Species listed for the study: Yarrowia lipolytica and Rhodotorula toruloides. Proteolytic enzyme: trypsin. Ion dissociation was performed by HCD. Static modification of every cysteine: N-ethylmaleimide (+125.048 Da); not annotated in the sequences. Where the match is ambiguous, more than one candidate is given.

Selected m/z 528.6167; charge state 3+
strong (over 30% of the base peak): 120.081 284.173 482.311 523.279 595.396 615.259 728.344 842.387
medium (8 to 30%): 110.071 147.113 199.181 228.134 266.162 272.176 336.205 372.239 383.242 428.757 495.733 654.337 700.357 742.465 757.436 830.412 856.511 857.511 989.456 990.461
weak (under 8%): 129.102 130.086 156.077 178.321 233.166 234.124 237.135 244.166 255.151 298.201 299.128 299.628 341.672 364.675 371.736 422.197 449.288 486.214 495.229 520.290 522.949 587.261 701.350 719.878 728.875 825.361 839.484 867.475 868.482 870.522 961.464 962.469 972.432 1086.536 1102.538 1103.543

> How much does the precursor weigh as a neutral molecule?
Multiplying (m/z − 1.00728) by 3 gives a neutral mass of 1582.828 Da.

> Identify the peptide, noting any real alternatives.
- RCTEINFLVVHK | 99%

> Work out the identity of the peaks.
147.113 -> y1, 284.173 -> y2, 383.242 -> y3, 482.311 -> y4, 595.396 -> y5, 298.201 -> y5^2, 742.465 -> y6, 371.736 -> y6^2, 856.511 -> y7, 428.757 -> y7^2, 486.214 -> b3, 615.259 -> b4, 728.344 -> b5, 364.675 -> b5^2, 842.387 -> b6, 989.456 -> b7, 495.229 -> b7^2, 1102.538 -> b8, 129.102 -> y1-H2O, 130.086 -> y1-NH3, 266.162 -> y2-H2O, 839.484 -> y7-NH3, 299.128 -> b4-H2O^2, 825.361 -> b6-NH3, 972.432 -> b7-NH3, 587.261 -> a4, 961.464 -> a7, 522.949 -> prec-NH3^3, 228.134 -> int IN, 237.135 -> int VH, 336.205 -> int VVH, 449.288 -> int LVVH, 110.071 -> imm. H, 120.081 -> imm. F, 962.469 -> a7 M+1

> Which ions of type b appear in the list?
b3, b4, b5, b6, b7 and b8.

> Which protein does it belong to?
Glycylpeptide N-tetradecanoyltransferase (AAT19DRAFT_15158, A0A2T0A6E8, Rhodotorula toruloides), residues 322 to 333 (not unique: other genes encoding it, 3).

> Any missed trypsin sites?
The number of missed sites is 1: after R1.

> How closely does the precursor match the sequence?
Using the theoretical m/z of 528.6169, one obtains an error of -0.4 ppm.